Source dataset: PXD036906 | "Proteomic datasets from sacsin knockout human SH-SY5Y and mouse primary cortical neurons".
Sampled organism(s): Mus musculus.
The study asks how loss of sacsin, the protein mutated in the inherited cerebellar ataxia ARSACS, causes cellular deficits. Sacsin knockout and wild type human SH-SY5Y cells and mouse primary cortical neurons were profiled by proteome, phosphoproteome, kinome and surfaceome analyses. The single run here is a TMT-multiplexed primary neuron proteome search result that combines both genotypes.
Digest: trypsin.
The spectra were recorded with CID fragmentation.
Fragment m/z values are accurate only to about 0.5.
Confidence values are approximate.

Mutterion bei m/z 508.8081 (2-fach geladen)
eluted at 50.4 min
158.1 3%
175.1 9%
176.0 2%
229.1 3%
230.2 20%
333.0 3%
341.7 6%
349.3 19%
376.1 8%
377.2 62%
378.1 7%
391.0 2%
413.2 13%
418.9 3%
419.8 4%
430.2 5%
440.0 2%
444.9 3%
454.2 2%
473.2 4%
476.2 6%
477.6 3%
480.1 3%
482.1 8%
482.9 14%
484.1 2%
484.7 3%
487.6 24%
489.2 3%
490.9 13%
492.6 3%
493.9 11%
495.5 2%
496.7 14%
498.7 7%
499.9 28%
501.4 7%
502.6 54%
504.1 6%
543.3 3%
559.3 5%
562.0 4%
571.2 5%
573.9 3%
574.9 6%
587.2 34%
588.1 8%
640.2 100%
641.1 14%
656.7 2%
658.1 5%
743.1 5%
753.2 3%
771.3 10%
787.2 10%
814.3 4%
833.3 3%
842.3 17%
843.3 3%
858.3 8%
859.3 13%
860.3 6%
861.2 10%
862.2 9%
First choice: [+229.1629]-FPLPSAR - 0.99
Modified residues: a TMT 6/10/11-plex tag on the N-terminus; Chemical formula: C45[13C]4H78N11[15N]O11; Monoisotopic mass: 1015.6018 Da; Matched intensity: 50%; Cleavages seen: 6 of 6; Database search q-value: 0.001; From protein: Protocadherin gamma A11 (Pcdhga11, Q91XY8); Residues: 152-158; Residues whose order the peaks leave open: none
Assignments:
158.1 3% [none]
175.1 9% [y1+]
176.0 2% [none]
229.1 3% [none]
230.2 20% [none]
333.0 3% [y3+]
341.7 6% [none]
349.3 19% [a1+]
376.1 8% [none]
377.2 62% [b1+]
378.1 7% [b1+ M+1]
391.0 2% [none]
413.2 13% [y4-NH3+]
418.9 3% [none]
419.8 4% [none]
430.2 5% [y4+]
440.0 2% [none]
444.9 3% [none]
454.2 2% [none]
473.2 4% [none]
476.2 6% [none]
477.6 3% [none]
480.1 3% [none]
482.1 8% [none]
482.9 14% [none]
484.1 2% [none]
484.7 3% [none]
487.6 24% [none]
489.2 3% [none]
490.9 13% [none]
492.6 3% [none]
493.9 11% [none]
495.5 2% [none]
496.7 14% [none]
498.7 7% [none]
499.9 28% [precursor-H2O++]
501.4 7% [none]
502.6 54% [none]
504.1 6% [none]
543.3 3% [y5+]
559.3 5% [a3+]
562.0 4% [none]
571.2 5% [none]
573.9 3% [none]
574.9 6% [none]
587.2 34% [b3+]
588.1 8% [b3+ M+1]
640.2 100% [y6+]
641.1 14% [y6+ M+1]
656.7 2% [none]
658.1 5% [none]
743.1 5% [none]
753.2 3% [none]
771.3 10% [b5+]
787.2 10% [none]
814.3 4% [none]
833.3 3% [none]
842.3 17% [b6+]
843.3 3% [b6+ M+1]
858.3 8% [none]
859.3 13% [none]
860.3 6% [none]
861.2 10% [none]
862.2 9% [none]